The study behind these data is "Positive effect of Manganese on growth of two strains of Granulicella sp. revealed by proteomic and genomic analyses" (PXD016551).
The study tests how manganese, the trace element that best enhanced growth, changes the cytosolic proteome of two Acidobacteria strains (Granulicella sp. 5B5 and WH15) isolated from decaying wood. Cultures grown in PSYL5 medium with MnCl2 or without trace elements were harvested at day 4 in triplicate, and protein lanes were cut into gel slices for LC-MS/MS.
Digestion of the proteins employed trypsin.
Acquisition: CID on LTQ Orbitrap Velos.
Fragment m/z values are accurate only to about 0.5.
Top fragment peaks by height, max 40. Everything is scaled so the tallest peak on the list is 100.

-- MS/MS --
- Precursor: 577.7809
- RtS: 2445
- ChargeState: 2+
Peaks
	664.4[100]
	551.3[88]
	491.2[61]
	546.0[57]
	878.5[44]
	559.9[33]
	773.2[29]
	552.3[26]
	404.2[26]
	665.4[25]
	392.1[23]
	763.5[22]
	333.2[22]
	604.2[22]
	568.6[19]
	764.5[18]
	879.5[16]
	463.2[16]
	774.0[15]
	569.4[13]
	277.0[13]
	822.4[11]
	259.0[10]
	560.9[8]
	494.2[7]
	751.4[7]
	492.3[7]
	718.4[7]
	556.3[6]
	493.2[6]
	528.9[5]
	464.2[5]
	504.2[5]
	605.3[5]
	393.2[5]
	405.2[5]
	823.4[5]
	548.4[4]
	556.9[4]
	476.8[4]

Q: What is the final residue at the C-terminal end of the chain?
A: Arginine [R].

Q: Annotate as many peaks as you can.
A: 259.0 = b2-H2O; 277.0 = b2; 333.2 = y3; 392.1 = b3; 393.2 = b3 13C; 404.2 = y4; 405.2 = y4 13C; 463.2 = a4; 491.2 = b4; 492.3 = b4 13C; 504.2 = y9²⁺; 551.3 = y5; 552.3 = y5 13C; 604.2 = b5; 605.3 = b5 13C; 664.4 = y6; 665.4 = y6 13C; 751.4 = b6; 763.5 = y7; 822.4 = b7; 823.4 = b7 13C; 878.5 = y8

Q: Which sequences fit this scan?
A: M(+15.99)EDVIFAGTR
Est. probability: 0.99

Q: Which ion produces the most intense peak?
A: The peak at m/z 664.4 is assigned to y6, which represents the last 6 residues (IFAGTR), charge 1+.

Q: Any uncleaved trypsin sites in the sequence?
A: No site was missed.